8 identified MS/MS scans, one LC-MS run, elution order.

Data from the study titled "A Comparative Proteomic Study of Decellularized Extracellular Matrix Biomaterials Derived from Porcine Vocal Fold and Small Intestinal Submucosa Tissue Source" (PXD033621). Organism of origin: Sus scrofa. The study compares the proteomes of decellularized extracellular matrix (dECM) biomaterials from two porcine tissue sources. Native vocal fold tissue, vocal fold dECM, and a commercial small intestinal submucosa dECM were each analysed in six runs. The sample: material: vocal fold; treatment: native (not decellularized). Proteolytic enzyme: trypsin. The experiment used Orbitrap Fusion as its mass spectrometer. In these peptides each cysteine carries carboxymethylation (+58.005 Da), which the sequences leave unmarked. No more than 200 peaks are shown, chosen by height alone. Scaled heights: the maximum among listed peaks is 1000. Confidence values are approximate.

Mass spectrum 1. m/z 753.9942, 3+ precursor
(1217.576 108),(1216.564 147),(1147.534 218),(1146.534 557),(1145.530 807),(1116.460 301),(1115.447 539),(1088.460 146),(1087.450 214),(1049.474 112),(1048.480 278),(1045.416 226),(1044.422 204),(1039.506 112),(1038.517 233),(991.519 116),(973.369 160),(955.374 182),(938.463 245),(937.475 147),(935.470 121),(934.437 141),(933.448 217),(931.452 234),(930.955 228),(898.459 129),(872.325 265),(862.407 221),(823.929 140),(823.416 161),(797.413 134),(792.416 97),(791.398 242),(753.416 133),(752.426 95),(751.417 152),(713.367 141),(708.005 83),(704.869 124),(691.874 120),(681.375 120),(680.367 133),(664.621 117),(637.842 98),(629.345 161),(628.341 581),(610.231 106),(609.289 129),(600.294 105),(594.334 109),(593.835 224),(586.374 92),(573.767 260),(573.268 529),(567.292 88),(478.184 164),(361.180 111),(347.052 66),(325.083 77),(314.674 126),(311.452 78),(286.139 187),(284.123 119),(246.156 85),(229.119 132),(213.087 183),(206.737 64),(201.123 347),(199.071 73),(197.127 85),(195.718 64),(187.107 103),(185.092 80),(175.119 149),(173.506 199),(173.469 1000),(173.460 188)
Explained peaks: y1 +R (175.119) | y2 +A (246.156) | y5 +NIL (586.374) | y7 +CD (862.407) | y8 +A (933.448) | y9 +D (1048.480) | y10 +P (1145.530) | y10(2+) (573.268) | y11 +A (1216.564) | b4 (610.231) | b6 +FD (872.325) | b7 +T (973.369) | b8 +A (1044.422) | b9 +A (1115.447) | b7-H2O (955.374) | b7-H2O(2+) (478.184) | a9 (1087.450) | int APD (284.123) | y10(2+) M+1 (573.767) | a9 M+1 (1088.460) | b9 M+1 (1116.460) | y10 M+1 (1146.534) | y10 M+2 (1147.534) | y11 M+1 (1217.576)
Putative peptide: RECYFDTAAPDACDNILAR 99%

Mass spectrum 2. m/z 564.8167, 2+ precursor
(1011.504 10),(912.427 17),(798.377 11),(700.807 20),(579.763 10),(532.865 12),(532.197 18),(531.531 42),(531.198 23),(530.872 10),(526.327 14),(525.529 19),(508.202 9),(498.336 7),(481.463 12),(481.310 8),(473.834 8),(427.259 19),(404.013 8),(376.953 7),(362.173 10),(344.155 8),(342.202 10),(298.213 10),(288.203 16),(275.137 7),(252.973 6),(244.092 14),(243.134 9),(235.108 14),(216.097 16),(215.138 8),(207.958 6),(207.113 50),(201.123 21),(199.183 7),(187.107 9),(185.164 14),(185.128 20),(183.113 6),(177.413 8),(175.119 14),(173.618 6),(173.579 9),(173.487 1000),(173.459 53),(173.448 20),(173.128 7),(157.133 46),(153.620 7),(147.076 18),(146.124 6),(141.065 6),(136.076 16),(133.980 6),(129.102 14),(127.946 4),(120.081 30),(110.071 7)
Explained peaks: y2 +GA (147.076) | y3 +Q (275.137) | y4 +S (362.173) | b2 +AI (185.128) | b3 +L (298.213) | b4 +E (427.259) | b5 +V (526.327) | y4-H2O (344.155) | a2 (157.133)
Putative peptide: AILEVLQSQGA 90%

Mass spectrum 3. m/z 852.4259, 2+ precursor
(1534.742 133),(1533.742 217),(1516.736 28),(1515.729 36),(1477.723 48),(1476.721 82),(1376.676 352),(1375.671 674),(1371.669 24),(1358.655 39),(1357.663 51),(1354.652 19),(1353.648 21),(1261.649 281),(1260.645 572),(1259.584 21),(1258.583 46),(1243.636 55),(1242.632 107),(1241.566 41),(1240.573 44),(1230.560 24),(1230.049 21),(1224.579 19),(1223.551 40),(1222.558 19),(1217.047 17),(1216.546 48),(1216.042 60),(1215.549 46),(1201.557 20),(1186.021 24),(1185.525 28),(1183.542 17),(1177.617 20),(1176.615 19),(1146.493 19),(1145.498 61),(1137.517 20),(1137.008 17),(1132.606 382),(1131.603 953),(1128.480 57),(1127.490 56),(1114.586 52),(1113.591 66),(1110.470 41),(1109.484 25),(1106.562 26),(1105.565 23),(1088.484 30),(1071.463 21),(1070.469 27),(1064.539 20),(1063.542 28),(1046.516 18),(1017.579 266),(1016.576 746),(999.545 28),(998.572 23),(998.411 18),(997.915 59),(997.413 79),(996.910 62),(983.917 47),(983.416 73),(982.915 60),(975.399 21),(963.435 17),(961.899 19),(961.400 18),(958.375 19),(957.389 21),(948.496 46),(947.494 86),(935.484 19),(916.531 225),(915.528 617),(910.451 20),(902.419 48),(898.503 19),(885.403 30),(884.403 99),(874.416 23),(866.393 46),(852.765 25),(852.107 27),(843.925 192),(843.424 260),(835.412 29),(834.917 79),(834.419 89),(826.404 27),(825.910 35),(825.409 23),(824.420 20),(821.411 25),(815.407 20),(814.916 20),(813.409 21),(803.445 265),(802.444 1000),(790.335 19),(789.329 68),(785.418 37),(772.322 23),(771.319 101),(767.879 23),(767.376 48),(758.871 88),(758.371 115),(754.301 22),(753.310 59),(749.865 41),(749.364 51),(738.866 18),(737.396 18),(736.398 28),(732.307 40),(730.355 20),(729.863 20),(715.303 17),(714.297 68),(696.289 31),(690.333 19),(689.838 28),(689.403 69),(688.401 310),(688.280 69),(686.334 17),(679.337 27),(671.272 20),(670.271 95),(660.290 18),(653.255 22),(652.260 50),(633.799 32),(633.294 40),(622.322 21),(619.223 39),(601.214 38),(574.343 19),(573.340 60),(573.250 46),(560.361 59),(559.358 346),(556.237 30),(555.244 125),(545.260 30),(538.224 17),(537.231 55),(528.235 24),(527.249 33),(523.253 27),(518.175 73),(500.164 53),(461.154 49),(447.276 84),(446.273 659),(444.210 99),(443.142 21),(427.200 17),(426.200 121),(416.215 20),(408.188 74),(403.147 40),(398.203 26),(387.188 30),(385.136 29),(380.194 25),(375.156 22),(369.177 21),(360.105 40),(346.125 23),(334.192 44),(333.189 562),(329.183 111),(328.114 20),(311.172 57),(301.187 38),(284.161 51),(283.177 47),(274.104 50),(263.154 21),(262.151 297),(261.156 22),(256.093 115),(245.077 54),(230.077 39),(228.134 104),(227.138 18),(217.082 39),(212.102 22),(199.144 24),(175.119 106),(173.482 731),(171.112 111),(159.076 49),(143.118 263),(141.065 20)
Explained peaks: y1 +R (175.119) | y2 +S (262.151) | y3 +A (333.189) | y4 +L (446.273) | y5 +I (559.358) | y6 +E (688.401) | y7 +N (802.444) | y8 +L (915.528) | y9 +T (1016.576) | y10 +D (1131.603) | y11 +E (1260.645) | y12 +D (1375.671) | y13 +T (1476.721) | y13(2+) (738.866) | y14 +G (1533.742) | y14(2+) (767.376) | b2 +GL (171.112) | b3 +G (228.134) | b4 +T (329.183) | b5 +D (444.210) | b6 +E (573.250) | b7 +D (688.280) | b8 +T (789.329) | b9 +L (902.419) | b11 +NE (1145.498) | b12 +I (1258.583) | b13 +L (1371.669) | y7-NH3 (785.418) | y8-NH3 (898.503) | y9-H2O (998.572) | y9-NH3 (999.545) | y10-H2O (1113.591) | y11-H2O (1242.632) | y12-H2O (1357.663) | y12-H2O(2+) (679.337) | y13-H2O(2+) (729.863) | y13-NH3(2+) (730.355) | y14-H2O (1515.729) | y14-H2O(2+) (758.371) | y15-H2O(2+) (814.916) | y15-NH3(2+) (815.407) | b4-H2O (311.172) | b5-H2O (426.200) | b6-H2O (555.244) | b7-H2O (670.271) | b8-H2O (771.319) | b9-H2O (884.403) | b11-H2O (1127.490) | b11-NH3 (1128.480) | b12-H2O (1240.573) | b13-H2O (1353.648) | a2 (143.118) | a4 (301.187) | a5 (416.215) | a6 (545.260) | a7 (660.290) | a9 (874.416) | precursor-H2O(2+) (843.424) | int GT-H2O (141.065) | int GT (159.076) | int TD (217.082) | int DE (245.077) | int GTD-H2O (256.093) | int GTD (274.104) | int TDE-H2O (328.114) | int TDE (346.125) | int DED (360.105) | int LGTD (387.188) | int GTDE (403.147) | int TDED (461.154) | y2 M+1 (263.154) | y3 M+1 (334.192) | b5-H2O M+1 (427.200) | y4 M+1 (447.276) | y5 M+1 (560.361) | b7-H2O M+1 (671.272) | y6 M+1 (689.403) | y14-H2O(2+) M+1 (758.871) | y14(2+) M+1 (767.879) | b8-H2O M+1 (772.322) | b8 M+1 (790.335) | y7 M+1 (803.445) | precursor-H2O(2+) M+1 (843.925) | b9-H2O M+1 (885.403) | y8 M+1 (916.531) | y9 M+1 (1017.579) | y10-H2O M+1 (1114.586) | y10 M+1 (1132.606) | b11 M+1 (1146.493) | b12-H2O M+1 (1241.566) | y11-H2O M+1 (1243.636) | b12 M+1 (1259.584) | y11 M+1 (1261.649) | b13-H2O M+1 (1354.652) | y12-H2O M+1 (1358.655) | y12 M+1 (1376.676) | y13 M+1 (1477.723) | y14-H2O M+1 (1516.736) | y14 M+1 (1534.742)
Putative peptide: GLGTDEDTLNEILASR 99%

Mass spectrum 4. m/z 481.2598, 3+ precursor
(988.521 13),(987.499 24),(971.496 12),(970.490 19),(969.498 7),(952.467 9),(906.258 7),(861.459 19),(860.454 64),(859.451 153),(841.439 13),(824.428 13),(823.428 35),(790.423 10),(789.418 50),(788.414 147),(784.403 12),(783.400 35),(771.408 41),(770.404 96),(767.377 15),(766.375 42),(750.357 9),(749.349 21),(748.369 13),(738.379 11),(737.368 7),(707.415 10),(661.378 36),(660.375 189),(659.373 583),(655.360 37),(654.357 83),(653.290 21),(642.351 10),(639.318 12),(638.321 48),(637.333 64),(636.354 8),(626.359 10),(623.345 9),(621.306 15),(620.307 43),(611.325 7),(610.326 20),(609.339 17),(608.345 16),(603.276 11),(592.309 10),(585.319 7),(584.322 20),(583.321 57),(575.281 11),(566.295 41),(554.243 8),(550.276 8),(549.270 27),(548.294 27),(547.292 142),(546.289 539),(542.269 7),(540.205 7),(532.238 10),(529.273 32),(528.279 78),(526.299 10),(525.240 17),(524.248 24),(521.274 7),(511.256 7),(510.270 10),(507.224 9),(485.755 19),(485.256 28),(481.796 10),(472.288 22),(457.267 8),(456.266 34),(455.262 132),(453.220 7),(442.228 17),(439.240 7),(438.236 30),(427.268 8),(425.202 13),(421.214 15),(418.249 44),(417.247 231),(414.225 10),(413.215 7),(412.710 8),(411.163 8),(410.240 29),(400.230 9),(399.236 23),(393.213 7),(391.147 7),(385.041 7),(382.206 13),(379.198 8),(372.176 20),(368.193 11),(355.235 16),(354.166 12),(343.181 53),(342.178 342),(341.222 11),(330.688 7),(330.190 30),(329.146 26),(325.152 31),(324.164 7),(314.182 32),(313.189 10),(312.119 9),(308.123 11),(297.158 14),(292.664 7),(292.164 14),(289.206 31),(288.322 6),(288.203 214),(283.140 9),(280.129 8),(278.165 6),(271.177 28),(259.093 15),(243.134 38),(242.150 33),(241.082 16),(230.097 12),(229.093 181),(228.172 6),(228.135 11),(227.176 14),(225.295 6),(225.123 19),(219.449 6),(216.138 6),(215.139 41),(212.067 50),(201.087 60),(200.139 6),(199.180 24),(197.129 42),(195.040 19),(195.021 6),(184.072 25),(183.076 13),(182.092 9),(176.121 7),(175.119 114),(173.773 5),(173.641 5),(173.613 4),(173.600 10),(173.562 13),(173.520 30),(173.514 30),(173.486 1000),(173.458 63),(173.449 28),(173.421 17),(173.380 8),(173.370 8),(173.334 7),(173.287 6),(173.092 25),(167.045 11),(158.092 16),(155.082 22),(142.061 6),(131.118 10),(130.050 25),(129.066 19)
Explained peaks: y1 +R (175.119) | y2 +L (288.203) | y3 +E (417.247) | y4 +E (546.289) | y5 +L (659.373) | y5(2+) (330.190) | y6 +E (788.414) | y7 +A (859.451) | b2 +NN (229.093) | b3 +L (342.178) | b4 +L (455.262) | b5 +Q (583.321) | b6 +A (654.357) | b7 +E (783.400) | y1-NH3 (158.092) | y2-NH3 (271.177) | y3-H2O (399.236) | y4-H2O (528.279) | y5-NH3 (642.351) | y6-H2O (770.404) | y7-H2O (841.439) | y8-H2O (969.498) | y8-NH3 (970.490) | y8-H2O(2+) (485.256) | b2-NH3 (212.067) | b3-H2O (324.164) | b3-NH3 (325.152) | b4-NH3 (438.236) | b5-NH3 (566.295) | b6-NH3 (637.333) | b7-NH3 (766.375) | a3 (314.182) | a4 (427.268) | a6 (626.359) | int AE-CO (173.092) | int AE-H2O (183.076) | int LL-CO (199.180) | int NL-CO (200.139) | int AE (201.087) | int EL-CO (215.139) | int EL-H2O (225.123) | int LL (227.176) | int NL (228.135) | int EE-H2O (241.082) | int LQ (242.150) | int EL (243.134) | int EE (259.093) | int LQA (313.189) | int QAE (329.146) | int NLL (341.222) | int ELE-H2O (354.166) | int LLQ (355.235) | int ELE (372.176) | int LQAE (442.228) | y1 M+1 (176.121) | b2 M+1 (230.097) | y2 M+1 (289.206) | b3 M+1 (343.181) | y3 M+1 (418.249) | b4-NH3 M+1 (439.240) | b4 M+1 (456.266) | b4 M+2 (457.267) | y8-H2O(2+) M+1 (485.755) | y4 M+1 (547.292) | y4 M+2 (548.294) | b5 M+1 (584.322) | b6 M+1 (655.360) | y5 M+1 (660.375) | y5 M+2 (661.378) | b7-NH3 M+1 (767.377) | y6-H2O M+1 (771.408) | b7 M+1 (784.403) | y6 M+1 (789.418) | y6 M+2 (790.423) | y7 M+1 (860.454) | y7 M+2 (861.459) | y8-NH3 M+1 (971.496)
Putative peptide: NNLLQAELEELR 99%

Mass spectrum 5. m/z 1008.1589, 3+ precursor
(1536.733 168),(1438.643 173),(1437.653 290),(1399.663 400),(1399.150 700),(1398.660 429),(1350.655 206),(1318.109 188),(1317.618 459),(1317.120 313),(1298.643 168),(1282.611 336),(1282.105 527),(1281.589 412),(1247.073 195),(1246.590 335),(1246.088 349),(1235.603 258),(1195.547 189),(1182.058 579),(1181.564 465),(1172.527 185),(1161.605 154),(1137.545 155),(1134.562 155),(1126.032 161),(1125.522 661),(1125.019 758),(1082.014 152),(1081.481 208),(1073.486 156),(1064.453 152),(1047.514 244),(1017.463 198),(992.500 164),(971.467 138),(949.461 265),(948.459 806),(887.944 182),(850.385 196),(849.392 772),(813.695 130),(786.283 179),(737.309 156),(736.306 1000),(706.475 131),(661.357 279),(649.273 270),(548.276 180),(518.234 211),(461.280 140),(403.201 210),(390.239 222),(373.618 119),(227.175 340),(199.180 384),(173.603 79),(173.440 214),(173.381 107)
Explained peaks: y3 +NNR (403.201) | y4 +D (518.234) | y5 +M (649.273) | y6 +S (736.306) | y7 +L (849.392) | y8 +V (948.459) | y9 +V (1047.514) | y10 +S (1134.562) | y11 +T (1235.603) | y12 +D (1350.655) | y13 +S (1437.653) | y14 +V (1536.733) | y18(2+) (1017.463) | y20(2+) +SQ (1125.019) | y21(2+) +L (1181.564) | y22(2+) +E (1246.088) | y23(2+) +A (1281.589) | y24(2+) +A (1317.120) | y25(2+) +Y (1398.660) | b2 +IL (227.175) | b3 +Y (390.239) | b4 +A (461.280) | b6 +AE (661.357) | a2 (199.180) | y6 M+1 (737.309) | y8 M+1 (949.461) | y20(2+) M+1 (1125.522) | y20(2+) M+2 (1126.032) | y21(2+) M+1 (1182.058) | y22(2+) M+1 (1246.590) | y24(2+) M+1 (1317.618) | y24(2+) M+2 (1318.109) | y25(2+) M+1 (1399.150) | y25(2+) M+2 (1399.663)
Putative peptide: ILYAAELSQMQTHVSDTSVVLSMDNNR 99%

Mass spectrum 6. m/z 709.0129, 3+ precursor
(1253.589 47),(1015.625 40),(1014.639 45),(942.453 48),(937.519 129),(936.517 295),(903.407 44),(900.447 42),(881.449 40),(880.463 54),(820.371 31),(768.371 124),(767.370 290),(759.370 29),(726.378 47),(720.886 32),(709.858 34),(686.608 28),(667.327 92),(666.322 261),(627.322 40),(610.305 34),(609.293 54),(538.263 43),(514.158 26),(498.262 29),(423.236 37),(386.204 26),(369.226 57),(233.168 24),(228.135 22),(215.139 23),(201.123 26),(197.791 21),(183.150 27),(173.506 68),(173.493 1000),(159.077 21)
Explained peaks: y3 +TFR (423.236) | y4 +D (538.263) | y6 +GA (666.322) | y7 +T (767.370) | y8 +L (880.463) | y13 (1253.589) | b4 (386.204) | b7 +LCV (759.370) | int IGG (228.135) | y6 M+1 (667.327) | y7 M+1 (768.371)
Putative peptide: GITNLCVIGGDGSLTGADTFR 90%

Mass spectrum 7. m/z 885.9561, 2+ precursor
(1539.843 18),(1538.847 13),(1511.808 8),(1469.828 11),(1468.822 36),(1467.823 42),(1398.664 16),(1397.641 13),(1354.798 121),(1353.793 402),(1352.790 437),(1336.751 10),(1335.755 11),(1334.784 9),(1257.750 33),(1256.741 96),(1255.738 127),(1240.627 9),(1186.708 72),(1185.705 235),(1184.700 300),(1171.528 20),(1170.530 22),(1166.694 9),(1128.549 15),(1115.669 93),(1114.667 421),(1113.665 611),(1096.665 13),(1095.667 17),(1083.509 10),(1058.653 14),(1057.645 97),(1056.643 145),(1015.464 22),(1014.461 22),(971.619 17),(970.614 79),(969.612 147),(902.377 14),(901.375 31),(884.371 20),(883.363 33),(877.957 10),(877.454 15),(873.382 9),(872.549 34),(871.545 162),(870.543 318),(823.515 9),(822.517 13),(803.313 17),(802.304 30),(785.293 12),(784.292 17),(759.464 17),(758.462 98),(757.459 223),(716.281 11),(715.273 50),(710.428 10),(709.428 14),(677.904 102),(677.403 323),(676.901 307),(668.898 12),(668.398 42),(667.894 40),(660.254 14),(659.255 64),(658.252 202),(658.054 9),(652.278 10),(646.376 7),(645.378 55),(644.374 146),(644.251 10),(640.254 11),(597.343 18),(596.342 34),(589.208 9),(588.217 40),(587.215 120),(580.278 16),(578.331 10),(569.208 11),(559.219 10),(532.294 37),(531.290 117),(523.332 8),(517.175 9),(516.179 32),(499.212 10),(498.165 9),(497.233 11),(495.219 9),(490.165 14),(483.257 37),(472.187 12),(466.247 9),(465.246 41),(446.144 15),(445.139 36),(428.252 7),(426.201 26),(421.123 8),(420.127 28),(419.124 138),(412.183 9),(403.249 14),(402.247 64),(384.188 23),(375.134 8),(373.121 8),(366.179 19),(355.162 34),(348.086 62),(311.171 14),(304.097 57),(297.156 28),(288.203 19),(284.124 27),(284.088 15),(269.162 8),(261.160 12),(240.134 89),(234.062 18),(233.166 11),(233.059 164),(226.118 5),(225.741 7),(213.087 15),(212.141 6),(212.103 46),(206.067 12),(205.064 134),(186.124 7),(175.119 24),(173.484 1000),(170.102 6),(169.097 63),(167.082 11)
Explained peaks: y1 +R (175.119) | y2 +L (288.203) | y3 +N (402.247) | y4 +E (531.290) | y5 +L (644.374) | y6 +L (757.459) | y7 +I (870.543) | y8 +V (969.612) | y9 +S (1056.643) | y10 +G (1113.665) | y11 +A (1184.700) | y12 +A (1255.738) | y13 +P (1352.790) | y13(2+) (676.901) | y14 +D (1467.823) | y15 +A (1538.847) | b2 +AC (233.059) | b3 +A (304.097) | b4 +D (419.124) | b5 +P (516.179) | b6 +A (587.215) | b7 +A (658.252) | b8 +G (715.273) | b9 +S (802.304) | b10 +V (901.375) | b11 +I (1014.461) | b13 +LL (1240.627) | y11-H2O (1166.694) | y13-H2O (1334.784) | y13-NH3 (1335.755) | y13-H2O(2+) (667.894) | b5-H2O (498.165) | b6-H2O (569.208) | b9-H2O (784.292) | b10-H2O (883.363) | a2 (205.064) | a6 (559.219) | a10 (873.382) | int PA (169.097) | int DP (213.087) | int PAA (240.134) | int ADP (284.124) | int PAAG (297.156) | int CAD (348.086) | int ADPA (355.162) | int PAAGS (384.188) | int CADP (445.139) | int PAAGSV (483.257) | int PA M+1 (170.102) | a2 M+1 (206.067) | b2 M+1 (234.062) | y3 M+1 (403.249) | b4 M+1 (420.127) | int CADP M+1 (446.144) | y4 M+1 (532.294) | b6 M+1 (588.217) | y5 M+1 (645.378) | y5 M+2 (646.376) | b7 M+1 (659.255) | b7 M+2 (660.254) | y13-H2O(2+) M+1 (668.398) | y13-H2O(2+) M+2 (668.898) | y13(2+) M+1 (677.403) | y13(2+) M+2 (677.904) | b8 M+1 (716.281) | y6 M+1 (758.462) | y6 M+2 (759.464) | b9-H2O M+1 (785.293) | b9 M+1 (803.313) | y7 M+1 (871.545) | y7 M+2 (872.549) | b10-H2O M+1 (884.371) | b10 M+1 (902.377) | y8 M+1 (970.614) | y8 M+2 (971.619) | b11 M+1 (1015.464) | y9 M+1 (1057.645) | y9 M+2 (1058.653) | y10 M+1 (1114.667) | y10 M+2 (1115.669) | y11 M+1 (1185.705) | y11 M+2 (1186.708) | y12 M+1 (1256.741) | y12 M+2 (1257.750) | y13-NH3 M+1 (1336.751) | y13 M+1 (1353.793) | y13 M+2 (1354.798) | y14 M+1 (1468.822) | y14 M+2 (1469.828) | y15 M+1 (1539.843)
Putative peptide: ACADPAAGSVILLENLR 99%

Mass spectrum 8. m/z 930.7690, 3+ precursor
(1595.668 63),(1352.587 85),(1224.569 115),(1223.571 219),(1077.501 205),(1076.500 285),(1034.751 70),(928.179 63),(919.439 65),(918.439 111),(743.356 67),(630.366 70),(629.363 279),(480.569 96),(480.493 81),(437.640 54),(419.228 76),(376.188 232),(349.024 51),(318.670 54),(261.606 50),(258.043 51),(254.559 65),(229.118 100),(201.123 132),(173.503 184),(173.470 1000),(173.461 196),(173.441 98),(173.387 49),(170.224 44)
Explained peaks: y4 (419.228) | y6 +PL (629.363) | y8 +CQ (918.439) | y10 +GT (1076.500) | b2 +DL (229.118) | b3 +F (376.188) | b11 (1223.571) | a2 (201.123) | y6 M+1 (630.366) | y8 M+1 (919.439) | y10 M+1 (1077.501) | b11 M+1 (1224.569)
Putative peptide: DLFLQGAYDTVSQEFGTCQPLSGQK 90%